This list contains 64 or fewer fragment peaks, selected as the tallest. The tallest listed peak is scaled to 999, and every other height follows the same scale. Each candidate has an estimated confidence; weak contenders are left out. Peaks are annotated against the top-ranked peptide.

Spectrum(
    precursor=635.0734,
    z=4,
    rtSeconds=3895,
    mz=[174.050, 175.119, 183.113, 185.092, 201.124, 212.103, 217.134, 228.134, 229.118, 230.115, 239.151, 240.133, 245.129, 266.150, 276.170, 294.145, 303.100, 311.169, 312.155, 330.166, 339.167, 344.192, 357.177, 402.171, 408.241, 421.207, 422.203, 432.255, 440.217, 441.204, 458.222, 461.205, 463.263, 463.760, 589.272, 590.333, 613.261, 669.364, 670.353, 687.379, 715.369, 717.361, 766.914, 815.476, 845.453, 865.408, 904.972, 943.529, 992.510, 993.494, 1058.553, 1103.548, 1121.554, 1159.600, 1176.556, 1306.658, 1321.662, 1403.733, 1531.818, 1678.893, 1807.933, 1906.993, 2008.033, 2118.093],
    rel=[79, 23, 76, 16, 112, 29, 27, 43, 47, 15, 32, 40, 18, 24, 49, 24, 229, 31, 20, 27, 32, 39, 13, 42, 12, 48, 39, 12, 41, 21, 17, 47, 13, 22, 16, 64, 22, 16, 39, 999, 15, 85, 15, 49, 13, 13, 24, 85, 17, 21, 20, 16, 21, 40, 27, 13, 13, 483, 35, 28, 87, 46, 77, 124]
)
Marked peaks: {"y1 +R": 175.119, "y4 +SGL": 432.255, "y6 +GT": 590.333, "y7 +P": 687.379, "y7 2+": 344.192, "y8 +K": 815.476, "y8 2+": 408.241, "y9 +Q": 943.529, "y10 +D": 1058.553, "y11 +T": 1159.600, "y12 +F": 1306.658, "y13 +P": 1403.733, "y14 +K": 1531.818, "y15 +F": 1678.893, "y16 +E": 1807.933, "y17 +V": 1906.993, "y18 +T": 2008.033, "b2 +(ac)-ME": 303.100, "b3 +V": 402.171, "y7-H2O": 669.364, "y7-NH3": 670.353, "y9-H2O 2+": 463.263, "y9-NH3 2+": 463.760, "y19-H2O": 2118.093, "b5-H2O": 613.261, "TV-H2O internal": 183.113, "TV internal": 201.124, "QT-H2O internal": 212.103, "PF-CO internal": 217.134, "VQ internal": 228.134, "EV internal": 229.118, "QT internal": 230.115, "PF internal": 245.129, "FK internal": 276.170, "TVE-H2O internal": 312.155, "TVE internal": 330.166, "EVQ-H2O internal": 339.167, "EVQ internal": 357.177, "EVQT internal": 458.222, "PFTD internal": 461.205}
Ranked matches:
1. (ac)-MEVQTVEFKPFTDQKPGTSGLR - 99%
PTMs: acetylation on the N-terminus; Chemical formula: C112H177N29O36S; Calculated mass: 2536.2632 Da; Explained intensity: 82%; Neutral mass: 2536.264 Da; Order not shown by the fragments: M1-E2, G17-T18, S19-L21

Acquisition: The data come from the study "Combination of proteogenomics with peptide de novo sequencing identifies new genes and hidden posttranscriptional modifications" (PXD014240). Origin (species): Sordaria macrospora. Protein digestion was performed with trypsin.